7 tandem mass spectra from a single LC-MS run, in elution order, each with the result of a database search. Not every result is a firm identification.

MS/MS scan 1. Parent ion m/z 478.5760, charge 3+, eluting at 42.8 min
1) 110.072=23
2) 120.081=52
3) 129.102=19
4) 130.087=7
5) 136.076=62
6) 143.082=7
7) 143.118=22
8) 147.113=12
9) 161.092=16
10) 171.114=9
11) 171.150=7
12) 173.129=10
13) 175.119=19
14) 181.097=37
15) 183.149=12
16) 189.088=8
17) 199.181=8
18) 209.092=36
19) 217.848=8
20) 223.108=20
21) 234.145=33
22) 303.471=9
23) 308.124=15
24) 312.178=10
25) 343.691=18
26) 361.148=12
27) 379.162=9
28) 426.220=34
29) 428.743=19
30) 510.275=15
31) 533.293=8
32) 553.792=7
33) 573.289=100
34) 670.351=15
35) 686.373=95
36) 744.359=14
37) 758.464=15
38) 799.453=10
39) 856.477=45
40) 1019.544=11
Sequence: EPTSYGIIFNHR
Conf.: secure
Other possibilities: nothing close
Peak assignments:
y1: 175.119
y2: 312.178
y3: 426.220
y4: 573.289
y5: 686.373
y5^2: 343.691
y6: 799.453
y7: 856.477
y7^2: 428.743
y8: 1019.544
y8^2: 510.275
y9^2: 553.792
b2-H2O: 209.092
internal GI-CO: 143.118
internal TS-CO: 161.092
internal GI: 171.114
internal TS: 189.088
internal SYG: 308.124
imm. H: 110.072
imm. F: 120.081
imm. Y: 136.076

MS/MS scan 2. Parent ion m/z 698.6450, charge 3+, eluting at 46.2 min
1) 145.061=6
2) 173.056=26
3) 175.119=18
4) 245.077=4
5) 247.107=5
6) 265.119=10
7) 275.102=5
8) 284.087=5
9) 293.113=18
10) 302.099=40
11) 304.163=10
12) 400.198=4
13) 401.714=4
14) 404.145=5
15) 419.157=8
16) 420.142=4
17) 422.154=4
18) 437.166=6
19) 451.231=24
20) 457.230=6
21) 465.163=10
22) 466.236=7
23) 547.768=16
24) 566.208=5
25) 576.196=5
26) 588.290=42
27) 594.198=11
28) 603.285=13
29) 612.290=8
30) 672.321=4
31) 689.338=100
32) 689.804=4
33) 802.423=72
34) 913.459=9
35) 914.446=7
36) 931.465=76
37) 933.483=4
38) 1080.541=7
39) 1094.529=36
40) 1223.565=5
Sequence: DM(ox)M(ox)TFENIGFSNTVDGRK
Conf.: uncertain
Other possibilities: nothing close
Peak assignments:
y10: 1080.541

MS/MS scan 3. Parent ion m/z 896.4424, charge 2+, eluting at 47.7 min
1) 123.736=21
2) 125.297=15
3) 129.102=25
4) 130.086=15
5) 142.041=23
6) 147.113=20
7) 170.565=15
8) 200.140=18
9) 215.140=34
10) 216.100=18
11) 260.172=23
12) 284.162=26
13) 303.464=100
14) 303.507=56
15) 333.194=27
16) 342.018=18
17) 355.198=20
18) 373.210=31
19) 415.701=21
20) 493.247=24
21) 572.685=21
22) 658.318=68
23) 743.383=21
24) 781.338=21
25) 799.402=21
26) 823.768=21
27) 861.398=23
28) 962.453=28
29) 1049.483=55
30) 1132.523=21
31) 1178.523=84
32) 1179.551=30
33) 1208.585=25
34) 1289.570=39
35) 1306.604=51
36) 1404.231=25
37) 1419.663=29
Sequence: LTSALQESTANVDEWK
Conf.: secure
Other possibilities: nothing close
Peak assignments:
y1: 147.113
y2: 333.194
y7: 861.398
y8: 962.453
y9: 1049.483
y10: 1178.523
y11: 1306.604
y12: 1419.663
b2: 215.140
b4: 373.210
b7: 743.383
y1-H2O: 129.102
y1-NH3: 130.086
y5-H2O: 658.318
y11-NH3: 1289.570
b3-H2O: 284.162
b4-H2O: 355.198

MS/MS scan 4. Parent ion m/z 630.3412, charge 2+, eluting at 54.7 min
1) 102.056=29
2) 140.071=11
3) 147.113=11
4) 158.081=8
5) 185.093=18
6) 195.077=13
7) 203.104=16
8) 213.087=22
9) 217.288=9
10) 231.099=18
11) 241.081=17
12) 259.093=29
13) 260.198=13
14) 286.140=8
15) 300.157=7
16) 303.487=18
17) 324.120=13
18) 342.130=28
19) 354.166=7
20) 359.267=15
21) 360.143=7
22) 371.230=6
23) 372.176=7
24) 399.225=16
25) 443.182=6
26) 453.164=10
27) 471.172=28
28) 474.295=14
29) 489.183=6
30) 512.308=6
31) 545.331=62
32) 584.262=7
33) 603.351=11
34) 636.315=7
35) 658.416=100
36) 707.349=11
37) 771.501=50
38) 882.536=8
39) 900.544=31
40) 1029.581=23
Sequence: ETEEIIADVLK
Conf.: secure
Other possibilities: nothing close
Peak assignments:
y1: 147.113
y2: 260.198
y3: 359.267
y4: 474.295
y5: 545.331
y6: 658.416
y7: 771.501
y8: 900.544
y9: 1029.581
b2: 231.099
b3: 360.143
b4: 489.183
y8-H2O: 882.536
b2-H2O: 213.087
b3-H2O: 342.130
b4-H2O: 471.172
b5-H2O: 584.262
a1: 102.056
a2: 203.104
internal EE-H2O: 241.081
internal EE: 259.093
internal ADV: 286.140
internal IAD: 300.157
internal EEI-H2O: 354.166
internal EEI: 372.176
internal IADV: 399.225

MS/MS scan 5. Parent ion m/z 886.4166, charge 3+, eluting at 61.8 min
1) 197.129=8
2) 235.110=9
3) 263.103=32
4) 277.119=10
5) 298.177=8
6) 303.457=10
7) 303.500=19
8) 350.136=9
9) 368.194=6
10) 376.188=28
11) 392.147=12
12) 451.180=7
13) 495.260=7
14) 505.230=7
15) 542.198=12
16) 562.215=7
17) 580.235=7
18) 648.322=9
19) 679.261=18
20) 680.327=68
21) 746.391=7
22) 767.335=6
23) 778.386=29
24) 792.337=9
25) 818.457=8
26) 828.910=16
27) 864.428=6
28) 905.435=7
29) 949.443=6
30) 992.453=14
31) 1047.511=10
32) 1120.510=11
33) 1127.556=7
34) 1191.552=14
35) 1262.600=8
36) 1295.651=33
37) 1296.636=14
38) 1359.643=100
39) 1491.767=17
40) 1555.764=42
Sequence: FDIFEDYATPVPAAQSLLHSM[+15.9949]C[+58.0055]K
Conf.: probable
Other possibilities: nothing close
Peak assignments:
y4: 542.198
y5: 679.261
y6: 792.337
y7: 905.435
y8: 992.453
y9: 1120.510
y10: 1191.552
y11: 1262.600
y12: 1359.643
y12^2: 680.327
y14: 1555.764
y14^2: 778.386
y15^2: 828.910
y16^2: 864.428
b2: 263.103
b3: 376.188
b6: 767.335
y10-CH4SO: 1127.556
y12-CH4SO: 1295.651
y12-CH4SO^2: 648.322
y14-CH4SO: 1491.767
y14-CH4SO^2: 746.391
a2: 235.110
internal PV: 197.129
internal FE: 277.119
internal TPV: 298.177
internal DYA: 350.136
internal PAAQ: 368.194
internal FED: 392.147
internal DYAT: 451.180
internal DIFE: 505.230

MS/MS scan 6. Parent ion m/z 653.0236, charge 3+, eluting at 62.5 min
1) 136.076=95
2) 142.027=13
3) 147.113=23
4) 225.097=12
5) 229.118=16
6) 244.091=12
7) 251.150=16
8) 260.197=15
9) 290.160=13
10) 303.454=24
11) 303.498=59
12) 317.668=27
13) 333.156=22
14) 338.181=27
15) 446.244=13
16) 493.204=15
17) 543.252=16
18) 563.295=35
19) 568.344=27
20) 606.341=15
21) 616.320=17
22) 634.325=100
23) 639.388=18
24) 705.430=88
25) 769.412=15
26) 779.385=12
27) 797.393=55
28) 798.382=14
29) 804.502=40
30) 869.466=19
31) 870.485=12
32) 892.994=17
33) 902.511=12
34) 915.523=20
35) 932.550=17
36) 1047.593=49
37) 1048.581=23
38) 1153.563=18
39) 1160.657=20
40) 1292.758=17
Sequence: HSLPQAYLDQVANFIIK
Conf.: secure
Other possibilities: nothing close
Peak assignments:
y1: 147.113
y2: 260.197
y6: 705.430
y7: 804.502
y8: 932.550
y9: 1047.593
y10: 1160.657
b2: 225.097
b3: 338.181
b5: 563.295
b6: 634.325
b6^2: 317.668
b7: 797.393
b10: 1153.563
y8-NH3: 915.523
b6-H2O: 616.320
b7-H2O: 779.385
internal LD: 229.118
internal DQ: 244.091
internal ANF: 333.156
imm. Y: 136.076

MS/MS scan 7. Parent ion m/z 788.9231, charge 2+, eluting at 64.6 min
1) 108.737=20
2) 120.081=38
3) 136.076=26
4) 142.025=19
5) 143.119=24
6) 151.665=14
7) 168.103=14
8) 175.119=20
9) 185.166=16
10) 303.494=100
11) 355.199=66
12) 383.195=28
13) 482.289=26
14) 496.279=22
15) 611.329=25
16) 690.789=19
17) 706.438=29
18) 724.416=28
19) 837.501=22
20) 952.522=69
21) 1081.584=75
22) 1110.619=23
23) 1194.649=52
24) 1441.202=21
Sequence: (pyro)-QTGILEDLLEHAVR
Conf.: secure
Other possibilities: nothing close
Peak assignments:
y1: 175.119
y4: 482.289
y5: 611.329
y6: 724.416
y7: 837.501
y8: 952.522
y9: 1081.584
y10: 1194.649
b4: 383.195
b5: 496.279
a4: 355.199

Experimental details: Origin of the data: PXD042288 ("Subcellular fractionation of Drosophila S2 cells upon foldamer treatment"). The biological source of the sample is Drosophila melanogaster. Cells were separated with a subcellular protein fractionation kit with an adapted MNase step, then digested by iST with SP3. Peptides were run on nanoLC C18 with a 50-min gradient and DDA on a Q Exactive HF or Orbitrap Exploris 480. Experimental condition: material: cultured cells; medium: Schneider's Drosophila medium; time: 48 h. The proteins were cleaved with trypsin. Setup: Q Exactive HF, HCD.